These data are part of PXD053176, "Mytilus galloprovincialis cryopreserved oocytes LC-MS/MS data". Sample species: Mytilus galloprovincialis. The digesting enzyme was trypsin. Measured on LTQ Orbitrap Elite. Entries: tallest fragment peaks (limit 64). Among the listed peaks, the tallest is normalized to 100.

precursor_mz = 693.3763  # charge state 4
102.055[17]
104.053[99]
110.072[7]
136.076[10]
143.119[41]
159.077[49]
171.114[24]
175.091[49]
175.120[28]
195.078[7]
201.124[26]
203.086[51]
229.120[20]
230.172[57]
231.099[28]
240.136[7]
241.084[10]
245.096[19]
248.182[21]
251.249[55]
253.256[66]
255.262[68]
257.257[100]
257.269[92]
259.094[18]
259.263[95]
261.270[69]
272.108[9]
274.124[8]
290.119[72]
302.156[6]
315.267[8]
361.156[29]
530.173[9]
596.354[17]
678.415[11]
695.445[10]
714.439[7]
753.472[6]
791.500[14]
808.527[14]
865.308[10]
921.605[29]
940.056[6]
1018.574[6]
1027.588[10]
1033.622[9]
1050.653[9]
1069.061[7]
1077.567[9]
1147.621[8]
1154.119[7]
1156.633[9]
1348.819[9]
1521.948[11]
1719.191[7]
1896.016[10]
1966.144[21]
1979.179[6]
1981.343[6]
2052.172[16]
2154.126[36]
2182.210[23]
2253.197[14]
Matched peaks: 175.12 -> y1 +R; 695.45 -> y3 +YK(+229.16); 808.53 -> y4 +L; 921.61 -> y5 +I; 1050.65 -> y6 +E; 1521.95 -> y8 +NK(+229.16); 940.06 -> y11 2+ +DEI; 1966.14 -> y12 +S; 2182.21 -> y14 +ES; 159.08 -> b2 +SA; 290.12 -> b3 +M; 361.16 -> b4 +A; 678.42 -> y3-NH3; 791.50 -> y4-NH3; 1033.62 -> y6-NH3; 1018.57 -> y13-NH3 2+; 1147.62 -> y15-NH3 2+; 272.11 -> b3-H2O; 274.12 -> internal AMA; 302.16 -> internal MAV; 714.44 -> internal EINK(+229.16); 102.06 -> immonium E; 104.05 -> immonium M; 136.08 -> immonium Y; 230.17 -> tag ion
Best match: SAMAVEESSDEINK(+229.16)EILYK(+229.16)R
How sure: 99%
Chemical formula: C114[13C]8H202N28[15N]2O40S | From protein: VWFD domain-containing protein (MGAL_10B092382A, A0A8B6HNF8) | Location: 2288-2307 | Precursor neutral mass: 2769.476 Da